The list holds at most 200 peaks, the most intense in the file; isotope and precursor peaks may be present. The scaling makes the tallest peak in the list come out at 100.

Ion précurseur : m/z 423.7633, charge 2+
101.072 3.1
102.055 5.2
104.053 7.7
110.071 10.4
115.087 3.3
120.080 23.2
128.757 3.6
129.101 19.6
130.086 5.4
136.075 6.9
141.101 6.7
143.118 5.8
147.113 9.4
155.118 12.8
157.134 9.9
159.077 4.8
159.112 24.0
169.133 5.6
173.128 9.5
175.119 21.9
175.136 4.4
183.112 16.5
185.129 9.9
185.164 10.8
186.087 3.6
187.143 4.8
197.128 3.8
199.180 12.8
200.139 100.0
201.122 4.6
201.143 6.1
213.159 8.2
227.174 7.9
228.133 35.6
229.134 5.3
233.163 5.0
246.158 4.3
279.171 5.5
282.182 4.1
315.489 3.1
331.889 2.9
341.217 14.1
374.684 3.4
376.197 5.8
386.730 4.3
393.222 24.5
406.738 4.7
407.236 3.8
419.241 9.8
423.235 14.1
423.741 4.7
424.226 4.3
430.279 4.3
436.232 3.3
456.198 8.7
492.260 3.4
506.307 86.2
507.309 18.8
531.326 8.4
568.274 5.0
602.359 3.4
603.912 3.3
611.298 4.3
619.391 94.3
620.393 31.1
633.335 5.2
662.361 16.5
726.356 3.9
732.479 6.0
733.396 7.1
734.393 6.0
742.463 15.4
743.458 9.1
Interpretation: NLILFAR, 50%; or NLIIFAR, 50%
Ions assigned for the leading candidate: 120.080 Imm-F, 175.119 y1, 199.180 int. LI-CO, 200.139 a2, 201.143 a2 isotope, 227.174 int. LI, 228.133 b2, 229.134 b2 isotope, 246.158 y2, 341.217 b3, 376.197 y3-NH3, 393.222 y3, 506.307 y4, 507.309 y4 isotope, 602.359 y5-NH3, 619.391 y5, 620.393 y5 isotope, 732.479 y6

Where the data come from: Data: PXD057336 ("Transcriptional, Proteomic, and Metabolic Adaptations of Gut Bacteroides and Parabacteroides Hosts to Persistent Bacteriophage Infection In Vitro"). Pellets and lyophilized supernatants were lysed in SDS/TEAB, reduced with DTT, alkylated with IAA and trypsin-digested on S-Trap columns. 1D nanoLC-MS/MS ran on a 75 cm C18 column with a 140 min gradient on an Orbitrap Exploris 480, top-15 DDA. Digestion protease: trypsin. Fragment spectra were generated by HCD and measured on Orbitrap Exploris 480.